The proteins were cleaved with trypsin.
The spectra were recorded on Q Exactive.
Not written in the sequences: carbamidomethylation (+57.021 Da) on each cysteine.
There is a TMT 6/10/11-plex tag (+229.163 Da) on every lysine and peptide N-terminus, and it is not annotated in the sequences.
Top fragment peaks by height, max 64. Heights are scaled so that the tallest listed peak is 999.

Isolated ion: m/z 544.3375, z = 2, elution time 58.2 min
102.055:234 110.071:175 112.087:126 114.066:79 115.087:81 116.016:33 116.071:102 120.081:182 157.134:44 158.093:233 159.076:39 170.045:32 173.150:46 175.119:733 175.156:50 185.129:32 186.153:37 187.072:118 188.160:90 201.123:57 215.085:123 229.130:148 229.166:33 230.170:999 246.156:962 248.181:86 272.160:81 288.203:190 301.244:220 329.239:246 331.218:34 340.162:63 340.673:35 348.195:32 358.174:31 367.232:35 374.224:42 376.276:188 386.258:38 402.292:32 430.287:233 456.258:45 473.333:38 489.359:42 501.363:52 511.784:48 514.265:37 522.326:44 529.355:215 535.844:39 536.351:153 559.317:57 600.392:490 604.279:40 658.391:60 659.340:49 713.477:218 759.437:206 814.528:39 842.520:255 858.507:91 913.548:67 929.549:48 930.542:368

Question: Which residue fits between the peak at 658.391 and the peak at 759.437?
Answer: The difference is 101.046, which corresponds to threonine (T), residue mass 101.048.

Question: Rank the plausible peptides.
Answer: VTVAIEAR - firm, 99%

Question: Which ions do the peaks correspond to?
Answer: imm. E 102.055, imm. R-NH3 112.087, int(AI-CO) 157.134, y1-NH3 158.093, y1 175.119, int(AI) 185.129, int(TV) 201.123, y2-NH3 229.130, intact tag 230.170, y2 246.156, int(TVA) 272.160, a1 301.244, b1 329.239, y3-NH3 358.174, a2 402.292, b2 430.287, a3 501.363, b3 529.355, y5 559.317, b4 600.392, y6 658.391, b5 713.477, y7 759.437, a6 814.528, b6 842.520, b7 913.548

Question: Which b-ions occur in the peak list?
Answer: b1, b2, b3, b4, b5, b6 and b7.